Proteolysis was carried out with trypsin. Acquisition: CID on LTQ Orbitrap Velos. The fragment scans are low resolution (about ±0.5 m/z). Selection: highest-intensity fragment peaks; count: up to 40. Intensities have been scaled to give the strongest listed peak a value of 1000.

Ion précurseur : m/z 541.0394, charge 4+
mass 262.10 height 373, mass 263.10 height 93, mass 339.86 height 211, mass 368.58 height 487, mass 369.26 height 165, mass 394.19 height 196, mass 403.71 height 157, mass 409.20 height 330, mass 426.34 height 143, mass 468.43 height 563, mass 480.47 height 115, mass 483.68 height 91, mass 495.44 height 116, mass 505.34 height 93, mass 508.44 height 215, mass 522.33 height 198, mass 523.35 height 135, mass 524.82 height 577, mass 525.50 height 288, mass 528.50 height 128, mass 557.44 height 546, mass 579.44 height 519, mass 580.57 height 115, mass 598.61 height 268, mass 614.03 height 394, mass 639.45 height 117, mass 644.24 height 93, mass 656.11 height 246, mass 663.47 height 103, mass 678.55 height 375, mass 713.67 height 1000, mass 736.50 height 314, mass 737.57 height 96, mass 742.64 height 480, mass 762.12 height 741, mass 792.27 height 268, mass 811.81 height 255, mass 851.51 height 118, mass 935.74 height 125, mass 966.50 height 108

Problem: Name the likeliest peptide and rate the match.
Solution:
1. RPLLVVGAELFDDPVMFDK (confident, 99%)

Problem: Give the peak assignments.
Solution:
m/z 262.10: y2
m/z 339.86: b6²⁺
m/z 368.58: b7²⁺ or y6²⁺
m/z 403.71: b8²⁺
m/z 409.20: y3
m/z 426.34: y7²⁺
m/z 468.43: b9²⁺
m/z 480.47: b4
m/z 522.33: y4-H2O
m/z 524.82: b10²⁺
m/z 557.44: y9²⁺
m/z 579.44: b5
m/z 580.57: b5 13C
m/z 598.61: b11²⁺
m/z 614.03: y10²⁺
m/z 639.45: y5
m/z 656.11: b12²⁺
m/z 678.55: b6 or y11²⁺
m/z 713.67: b13²⁺ or y12²⁺
m/z 736.50: y6
m/z 737.57: y6 13C
m/z 742.64: y13²⁺
m/z 762.12: b14²⁺
m/z 792.27: y14²⁺
m/z 811.81: b15²⁺
m/z 851.51: y7
m/z 935.74: b9
m/z 966.50: y8